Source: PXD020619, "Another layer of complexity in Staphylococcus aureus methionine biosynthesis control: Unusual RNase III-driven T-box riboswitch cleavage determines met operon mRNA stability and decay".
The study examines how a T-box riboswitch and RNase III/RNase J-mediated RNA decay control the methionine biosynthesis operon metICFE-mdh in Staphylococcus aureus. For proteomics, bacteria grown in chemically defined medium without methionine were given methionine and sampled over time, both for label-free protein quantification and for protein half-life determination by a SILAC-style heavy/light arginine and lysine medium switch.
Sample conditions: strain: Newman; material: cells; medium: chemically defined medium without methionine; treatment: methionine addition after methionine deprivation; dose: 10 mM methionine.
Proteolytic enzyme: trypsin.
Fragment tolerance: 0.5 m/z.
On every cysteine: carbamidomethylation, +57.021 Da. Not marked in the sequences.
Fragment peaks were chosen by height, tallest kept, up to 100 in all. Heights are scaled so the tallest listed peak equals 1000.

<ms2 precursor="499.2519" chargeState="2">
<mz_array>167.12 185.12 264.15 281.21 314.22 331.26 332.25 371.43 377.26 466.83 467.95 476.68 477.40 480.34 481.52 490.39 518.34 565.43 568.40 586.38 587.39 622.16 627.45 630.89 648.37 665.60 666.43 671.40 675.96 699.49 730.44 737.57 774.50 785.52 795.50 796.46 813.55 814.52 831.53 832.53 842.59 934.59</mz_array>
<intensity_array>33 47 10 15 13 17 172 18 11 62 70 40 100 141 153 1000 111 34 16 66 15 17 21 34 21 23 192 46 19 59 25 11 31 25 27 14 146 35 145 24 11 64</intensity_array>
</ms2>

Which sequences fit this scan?
R(+10)TPDGEFR(+10)
Certainty: 99%

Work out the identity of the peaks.
y1-H2O+ (167.12); y1+ (185.12); y2+ (332.25); b4+ (480.34); precursor-H2O++ (490.39); y4+ (518.34); b6-H2O+ (648.37); b6+ (666.43); y6+ (730.44); a7+ (785.52); b7-H2O+ (795.50); b7+ (813.55); y7+ (831.53); y7+ isotope (832.53)

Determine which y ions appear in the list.
y1, y2, y4, y6 and y7.

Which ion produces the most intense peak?
m/z 490.39 is assigned as precursor-H2O++, that is, the whole peptide after loss of water.